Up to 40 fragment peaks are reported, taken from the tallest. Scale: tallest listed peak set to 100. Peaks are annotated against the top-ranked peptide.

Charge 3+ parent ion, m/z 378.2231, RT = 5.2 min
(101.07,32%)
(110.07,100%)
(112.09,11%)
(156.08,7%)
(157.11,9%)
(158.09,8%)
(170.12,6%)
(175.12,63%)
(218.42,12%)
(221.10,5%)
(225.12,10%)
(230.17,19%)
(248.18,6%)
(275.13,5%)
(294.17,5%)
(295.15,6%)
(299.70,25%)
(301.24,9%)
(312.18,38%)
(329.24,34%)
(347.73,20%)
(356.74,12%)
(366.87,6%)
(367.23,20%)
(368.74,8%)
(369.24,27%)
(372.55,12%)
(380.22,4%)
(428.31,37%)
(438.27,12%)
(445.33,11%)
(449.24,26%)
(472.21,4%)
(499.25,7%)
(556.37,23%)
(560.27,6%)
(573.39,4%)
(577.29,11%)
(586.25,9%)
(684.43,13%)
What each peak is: {"y1 +R": 175.12, "y2 +H": 312.18, "y3 +H": 449.24, "y3++": 225.12, "y4 +Q": 577.29, "b1 +(+229.16)-V": 329.24, "b2 +V": 428.31, "b3 +Q": 556.37, "b4 +Q": 684.43, "y1-H2O": 157.11, "y1-NH3": 158.09, "y2-H2O": 294.17, "y2-NH3": 295.15, "y4-NH3": 560.27, "a1": 301.24, "precursor-NH3+++": 372.55, "internal HH": 275.13, "immonium Q": 101.07, "immonium H": 110.07, "immonium R-NH3": 112.09, "tag ion": 230.17}
Sequence: (+229.16)-VVQQHHR
Probability correct: 99%
Mods: a TMT 6/10/11-plex tag on the N-terminus; Molecular formula: C46[13C]4H82N17[15N]O12; Calculated mass: 1131.6464 Da; Cleavages seen: 6 of 6; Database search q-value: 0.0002; Protein: Acid sphingomyelinase-like phosphodiesterase (Smpdl3b, Q4V7D9); Protein's organism: Rattus norvegicus; Precursor neutral mass: 1131.647 Da; Order not shown by the fragments: none

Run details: Origin (species): Rattus norvegicus. Conditions of this sample: material: adenohypophysis; multiplexed conditions: negative control and GnRH (gonadorelin) treated. Protein cleavage by trypsin. Peptides were fragmented with HCD and the spectra were recorded on Q Exactive HF.